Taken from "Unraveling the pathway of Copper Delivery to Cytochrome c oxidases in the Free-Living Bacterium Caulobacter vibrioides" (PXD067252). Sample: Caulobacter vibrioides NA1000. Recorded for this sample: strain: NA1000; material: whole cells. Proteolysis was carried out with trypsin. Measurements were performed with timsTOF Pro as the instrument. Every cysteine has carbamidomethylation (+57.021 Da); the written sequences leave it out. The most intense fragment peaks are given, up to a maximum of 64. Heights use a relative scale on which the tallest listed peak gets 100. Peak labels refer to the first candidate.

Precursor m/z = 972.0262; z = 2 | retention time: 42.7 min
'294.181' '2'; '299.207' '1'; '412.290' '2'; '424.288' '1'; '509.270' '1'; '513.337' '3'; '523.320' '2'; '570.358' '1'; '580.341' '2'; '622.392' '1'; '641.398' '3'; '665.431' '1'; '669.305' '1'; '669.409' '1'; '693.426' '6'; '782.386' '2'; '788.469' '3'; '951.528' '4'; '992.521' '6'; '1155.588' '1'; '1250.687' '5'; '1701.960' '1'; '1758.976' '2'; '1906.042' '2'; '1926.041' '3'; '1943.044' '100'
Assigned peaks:
m/z 294.181: y2
m/z 509.270: y5
m/z 669.305: y6
m/z 782.386: y7
m/z 992.521: y9
m/z 1155.588: y10
m/z 299.207: b3
m/z 412.290: b4
m/z 513.337: b5
m/z 570.358: b6
m/z 641.398: b7
m/z 788.469: b8
m/z 951.528: b9
m/z 1943.044: precursor
What it could be:
#1 KAVLTGAFYPILCGSAFK	confident, 99%
Modifications: only the fixed ones
Elemental formula: C92H143N21O23S
Theoretical neutral mass: 1942.0386 Da
Precursor mass error: -0.4 ppm
Share of listed intensity explained: 83%
Cleavages seen: 11 of 17
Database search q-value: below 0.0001
From protein: Elongation factor G (fusA, B8H414)
Position in protein: 247-264
Protein's organism: Caulobacter vibrioides
Precursor neutral mass: 1942.038 Da
Another precursor seems to contribute: ALGPLAGLPEGGGALPVAGVAR [z=2] - b6 523.320, b7 580.341, b8 693.426, y14 1250.687, y19 1701.960, y20 1758.976